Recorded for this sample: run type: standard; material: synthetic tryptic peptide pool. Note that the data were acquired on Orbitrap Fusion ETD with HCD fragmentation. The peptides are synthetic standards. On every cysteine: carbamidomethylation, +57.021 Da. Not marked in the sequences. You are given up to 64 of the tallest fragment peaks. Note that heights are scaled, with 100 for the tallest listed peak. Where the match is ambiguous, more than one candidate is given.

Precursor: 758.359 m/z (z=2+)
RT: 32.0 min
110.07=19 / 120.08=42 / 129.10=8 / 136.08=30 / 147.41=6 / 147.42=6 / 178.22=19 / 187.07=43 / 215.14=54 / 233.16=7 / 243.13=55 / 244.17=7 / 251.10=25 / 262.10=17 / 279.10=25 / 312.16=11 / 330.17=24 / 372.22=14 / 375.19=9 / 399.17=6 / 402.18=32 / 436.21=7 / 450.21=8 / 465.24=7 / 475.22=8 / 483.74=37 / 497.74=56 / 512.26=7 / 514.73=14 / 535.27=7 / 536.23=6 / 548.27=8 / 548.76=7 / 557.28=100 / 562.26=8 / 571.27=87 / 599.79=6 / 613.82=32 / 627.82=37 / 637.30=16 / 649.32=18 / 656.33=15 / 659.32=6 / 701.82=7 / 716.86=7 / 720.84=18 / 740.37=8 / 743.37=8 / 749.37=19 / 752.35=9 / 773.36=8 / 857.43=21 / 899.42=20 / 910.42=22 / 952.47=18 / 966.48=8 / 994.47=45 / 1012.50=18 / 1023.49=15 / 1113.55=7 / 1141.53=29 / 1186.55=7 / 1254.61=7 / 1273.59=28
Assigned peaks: 110.07 = Imm-H | 120.08 = Imm-F | 136.08 = Imm-Y | 187.07 = y2-H2O | 215.14 = a2 | 243.13 = b2 | 251.10 = int. SY | 262.10 = y3 | 312.16 = b3-H2O | 330.17 = b3 | 375.19 = y4 | 399.17 = int. NHF | 475.22 = b4-H2O | 497.74 = b8++ | 512.26 = y9++ | 536.23 = int. HNHF | 562.26 = b9-H2O++ | 571.27 = b9++ | 627.82 = b10++ | 637.30 = y11++ | 656.33 = b11++ | 659.32 = y6 | 701.82 = y12++ | 720.84 = b12++ | 743.37 = b6 | 749.37 = precursor-H2O++ | 773.36 = y7 | 857.43 = b7 | 910.42 = y8 | 966.48 = a8 | 994.47 = b8 | 1023.49 = y9 | 1113.55 = a9 | 1141.53 = b9 | 1186.55 = y10 | 1254.61 = b10 | 1273.59 = y11
Peptide call: IESYLHNHFIGEG (prob. 0.90)
Modifications: none
Formula: C69H98N18O21
Theoretical neutral mass: 1514.7154 Da
Bonds covered: 12 of 12
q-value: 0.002
Measured neutral mass: 1514.703 Da
Termini: one end was not made by the enzyme
Stretches of unproven order: none